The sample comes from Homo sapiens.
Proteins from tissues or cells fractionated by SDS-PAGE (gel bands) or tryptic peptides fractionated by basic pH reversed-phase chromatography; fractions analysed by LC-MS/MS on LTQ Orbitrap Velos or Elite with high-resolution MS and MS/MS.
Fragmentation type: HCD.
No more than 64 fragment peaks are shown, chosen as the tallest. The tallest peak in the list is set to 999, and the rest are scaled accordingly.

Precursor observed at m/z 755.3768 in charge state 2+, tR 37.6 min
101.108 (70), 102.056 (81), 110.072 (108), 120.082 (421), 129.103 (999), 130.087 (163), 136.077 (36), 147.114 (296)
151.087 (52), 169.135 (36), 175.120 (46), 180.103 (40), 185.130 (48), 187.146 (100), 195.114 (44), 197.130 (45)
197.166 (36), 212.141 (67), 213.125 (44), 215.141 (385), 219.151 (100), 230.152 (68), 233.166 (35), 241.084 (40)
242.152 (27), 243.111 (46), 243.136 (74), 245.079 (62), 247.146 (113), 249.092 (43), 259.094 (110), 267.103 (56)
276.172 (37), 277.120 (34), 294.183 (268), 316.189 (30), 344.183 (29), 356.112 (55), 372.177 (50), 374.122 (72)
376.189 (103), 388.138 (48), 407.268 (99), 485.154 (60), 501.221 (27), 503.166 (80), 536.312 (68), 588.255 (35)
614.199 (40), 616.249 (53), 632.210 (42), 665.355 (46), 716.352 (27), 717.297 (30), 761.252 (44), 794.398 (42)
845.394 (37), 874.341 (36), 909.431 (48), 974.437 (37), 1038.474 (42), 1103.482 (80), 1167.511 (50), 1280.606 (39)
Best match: KTLEEDEEELFK - 99%
PTMs: none; Elemental formula: C66H104N14O26; Matched intensity: 61%; Cleavages seen: 10 of 11; Source protein: Ran-specific GTPase-activating protein (RANBP1, P43487); Neutral mass: 1508.739 Da; Stretches of unproven order: K1-T2
Peak identities:
129.103: y1-H2O+
120.082: imm. F
147.114: y1+
294.183: y2+
130.087: y1-NH3+
407.268: y3+
102.056: imm. E
1103.482: b9+
503.166: int EEDE
374.122: int EED
101.108: a1+
230.152: b2+
536.312: y4+
212.141: b2-H2O+
356.112: int EED-H2O
372.177: int LEE
1167.511: y9+
909.431: y7+
388.138: int EEE
665.355: y5+
213.125: b2-NH3+
1038.474: y8+
794.398: y6+
1280.606: y10+
974.437: b8+
276.172: y2-H2O+
845.394: b7+
344.183: int TLE
716.352: b6+
501.221: int EEEL